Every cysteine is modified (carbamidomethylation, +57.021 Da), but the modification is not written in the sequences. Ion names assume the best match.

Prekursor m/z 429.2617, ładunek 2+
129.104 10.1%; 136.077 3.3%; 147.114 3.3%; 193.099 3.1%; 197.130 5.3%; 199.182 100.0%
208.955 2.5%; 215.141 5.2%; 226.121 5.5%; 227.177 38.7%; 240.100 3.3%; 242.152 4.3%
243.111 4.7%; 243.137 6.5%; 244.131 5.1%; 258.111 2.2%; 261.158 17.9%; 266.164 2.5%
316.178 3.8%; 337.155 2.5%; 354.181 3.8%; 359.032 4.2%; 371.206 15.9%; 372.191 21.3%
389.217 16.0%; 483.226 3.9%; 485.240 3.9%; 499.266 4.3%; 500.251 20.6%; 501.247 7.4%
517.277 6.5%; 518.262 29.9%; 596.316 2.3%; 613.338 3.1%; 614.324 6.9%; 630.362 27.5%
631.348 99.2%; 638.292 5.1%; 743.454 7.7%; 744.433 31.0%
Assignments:
  147.114 y1 +K
  261.158 y2 +N
  389.217 y3 +Q
  518.262 y4 +Q(+0.98)
  631.348 y5 +I
  316.178 y5^2+
  744.433 y6 +L
  227.177 b2 +LL
  129.104 y1-18
  244.131 y2-17
  371.206 y3-18
  372.191 y3-17
  500.251 y4-18
  614.324 y5-17
  199.182 a2
  215.141 int. IQ(+0.98)-28
  243.111 int. QN
  243.137 int. IQ(+0.98)
  258.111 int. Q(+0.98)Q
  485.240 int. IQ(+0.98)QN
Candidates:
* LLIQ(+0.98)QNK [high]
Molecular formula: C38H68N10O12 | Monoisotopic mass: 856.5018 Da | Bond coverage: 6 of 6 | Measured neutral mass: 856.509 Da

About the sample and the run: The biological material was derived from Homo sapiens. Proteolytic enzyme: trypsin. These are HCD spectra.